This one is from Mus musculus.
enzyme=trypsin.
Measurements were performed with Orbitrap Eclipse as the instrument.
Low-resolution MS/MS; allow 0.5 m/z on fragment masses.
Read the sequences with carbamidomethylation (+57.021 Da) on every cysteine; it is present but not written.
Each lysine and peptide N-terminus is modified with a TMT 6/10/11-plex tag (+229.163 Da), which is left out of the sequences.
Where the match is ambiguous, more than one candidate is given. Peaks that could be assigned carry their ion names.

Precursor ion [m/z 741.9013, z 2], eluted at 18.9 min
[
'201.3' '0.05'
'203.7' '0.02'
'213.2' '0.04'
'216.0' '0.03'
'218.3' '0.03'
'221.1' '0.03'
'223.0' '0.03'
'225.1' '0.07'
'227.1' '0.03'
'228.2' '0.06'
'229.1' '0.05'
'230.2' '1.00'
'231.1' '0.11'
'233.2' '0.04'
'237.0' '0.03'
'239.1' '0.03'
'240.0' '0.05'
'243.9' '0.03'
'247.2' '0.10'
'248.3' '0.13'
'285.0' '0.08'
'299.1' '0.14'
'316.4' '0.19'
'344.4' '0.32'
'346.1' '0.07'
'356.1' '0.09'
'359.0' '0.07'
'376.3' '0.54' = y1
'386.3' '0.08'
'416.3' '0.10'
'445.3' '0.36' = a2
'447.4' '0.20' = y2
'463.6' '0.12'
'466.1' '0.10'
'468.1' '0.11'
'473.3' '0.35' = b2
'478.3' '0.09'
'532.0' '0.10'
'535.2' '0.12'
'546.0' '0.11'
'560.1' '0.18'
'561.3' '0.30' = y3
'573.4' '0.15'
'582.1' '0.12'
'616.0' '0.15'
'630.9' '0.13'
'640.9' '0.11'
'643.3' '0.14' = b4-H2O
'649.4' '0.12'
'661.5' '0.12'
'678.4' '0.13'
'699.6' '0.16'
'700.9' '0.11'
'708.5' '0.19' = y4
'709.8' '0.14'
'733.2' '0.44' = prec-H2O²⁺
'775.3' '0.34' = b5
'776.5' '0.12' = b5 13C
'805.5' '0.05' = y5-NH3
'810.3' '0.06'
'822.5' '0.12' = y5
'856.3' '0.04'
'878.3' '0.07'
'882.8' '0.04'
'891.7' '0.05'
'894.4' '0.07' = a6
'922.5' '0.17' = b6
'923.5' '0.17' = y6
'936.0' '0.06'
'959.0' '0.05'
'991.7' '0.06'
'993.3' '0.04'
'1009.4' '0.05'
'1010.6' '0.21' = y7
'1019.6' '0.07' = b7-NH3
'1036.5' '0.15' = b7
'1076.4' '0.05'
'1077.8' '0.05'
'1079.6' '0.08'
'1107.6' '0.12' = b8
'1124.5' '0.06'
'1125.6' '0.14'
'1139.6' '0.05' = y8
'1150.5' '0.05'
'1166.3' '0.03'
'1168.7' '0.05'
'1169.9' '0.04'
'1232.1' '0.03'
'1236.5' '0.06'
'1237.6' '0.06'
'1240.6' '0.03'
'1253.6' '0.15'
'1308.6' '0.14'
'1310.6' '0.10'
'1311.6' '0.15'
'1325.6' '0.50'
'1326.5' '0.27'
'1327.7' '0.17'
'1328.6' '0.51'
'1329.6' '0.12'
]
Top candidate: NESTNFNAK (near certain, 99%)
Molecular formula: C58[13C]8H105N15[15N]2O21 | Calculated mass: 1481.7880 Da | Explained intensity: 32% | Observed mass: 1481.788 Da